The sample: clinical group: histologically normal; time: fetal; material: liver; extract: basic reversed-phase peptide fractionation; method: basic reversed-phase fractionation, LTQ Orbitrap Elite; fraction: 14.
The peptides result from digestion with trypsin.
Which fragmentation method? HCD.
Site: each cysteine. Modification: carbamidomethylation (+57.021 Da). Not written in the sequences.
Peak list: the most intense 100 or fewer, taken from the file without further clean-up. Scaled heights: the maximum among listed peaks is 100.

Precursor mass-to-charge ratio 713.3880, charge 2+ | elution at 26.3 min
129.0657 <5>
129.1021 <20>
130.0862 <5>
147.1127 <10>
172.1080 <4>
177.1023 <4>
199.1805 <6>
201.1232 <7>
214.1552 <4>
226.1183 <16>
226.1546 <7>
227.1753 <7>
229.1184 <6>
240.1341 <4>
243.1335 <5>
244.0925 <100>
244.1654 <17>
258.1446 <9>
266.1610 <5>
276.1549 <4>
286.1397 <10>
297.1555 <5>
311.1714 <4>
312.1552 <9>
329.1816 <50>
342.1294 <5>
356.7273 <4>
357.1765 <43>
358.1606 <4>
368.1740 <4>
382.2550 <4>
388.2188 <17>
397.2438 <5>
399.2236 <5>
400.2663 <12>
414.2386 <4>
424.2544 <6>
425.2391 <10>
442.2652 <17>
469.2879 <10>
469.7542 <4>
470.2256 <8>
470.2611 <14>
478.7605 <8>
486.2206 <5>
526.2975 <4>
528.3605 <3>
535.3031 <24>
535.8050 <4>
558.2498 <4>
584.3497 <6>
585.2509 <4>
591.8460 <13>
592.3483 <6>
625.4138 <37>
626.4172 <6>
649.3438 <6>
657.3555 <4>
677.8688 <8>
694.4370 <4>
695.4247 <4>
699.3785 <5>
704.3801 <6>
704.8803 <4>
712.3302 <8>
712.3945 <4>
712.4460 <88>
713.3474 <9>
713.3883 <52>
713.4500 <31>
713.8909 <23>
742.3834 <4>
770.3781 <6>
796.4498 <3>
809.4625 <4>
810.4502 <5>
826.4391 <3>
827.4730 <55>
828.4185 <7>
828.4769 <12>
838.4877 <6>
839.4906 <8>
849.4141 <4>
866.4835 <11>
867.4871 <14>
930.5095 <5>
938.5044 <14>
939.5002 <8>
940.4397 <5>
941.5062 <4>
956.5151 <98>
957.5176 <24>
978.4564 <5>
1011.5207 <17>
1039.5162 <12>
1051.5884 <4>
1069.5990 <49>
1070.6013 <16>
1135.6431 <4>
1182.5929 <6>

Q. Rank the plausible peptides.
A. AGDLLEDSPKRPK
Certainty: 99%
Not ruled out: none in contention

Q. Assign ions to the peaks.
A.
244.0925 → b3
956.5151 → y8
827.4730 → y7
713.3883 → precursor++
329.1816 → a4
1069.5990 → y9
357.1765 → b4
625.4138 → y5
957.5176 → y8 isotope
535.3031 → y9++
713.8909 → precursor++ isotope
129.1021 → y1-H2O
442.2652 → a5
244.1654 → y2
1070.6013 → y9 isotope
470.2611 → b5
938.5044 → y8-H2O
591.8460 → y10++
828.4769 → y7 isotope
400.2663 → y3
147.1127 → y1
286.1397 → internal GDL
469.2879 → internal SPKR
939.5002 → y8-H2O isotope
677.8688 → y12++
478.7605 → y8++
226.1546 → y2-H2O
201.1232 → internal DL-CO
227.1753 → internal LL
199.1805 → internal LL-CO
626.4172 → y5 isotope
592.3483 → y10++ isotope
704.3801 → precursor-H2O++
229.1184 → internal DL
399.2236 → internal GDLL
129.0657 → b2
130.0862 → y1-NH3
810.4502 → y7-NH3
243.1335 → internal LE
356.7273 → y6++
809.4625 → y7-H2O
1051.5884 → y9-H2O
526.2975 → y9-H2O++
704.8803 → precursor-H2O++ isotope
414.2386 → y7++
358.1606 → internal LED
535.8050 → y9++ isotope
694.4370 → y6-H2O
469.7542 → y8-H2O++
382.2550 → y3-H2O
695.4247 → y6-NH3
528.3605 → y4

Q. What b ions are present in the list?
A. b2, b3, b4 and b5.

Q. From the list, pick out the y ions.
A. y1, y2, y3, y4, y5, y6, y7, y8, y9, y10 and y12.

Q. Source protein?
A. Hepatoma-derived growth factor (HDGF, P51858), residues 158 to 170.

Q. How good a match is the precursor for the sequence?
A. Referenced to the computed m/z of 713.3884, the error is -0.6 ppm.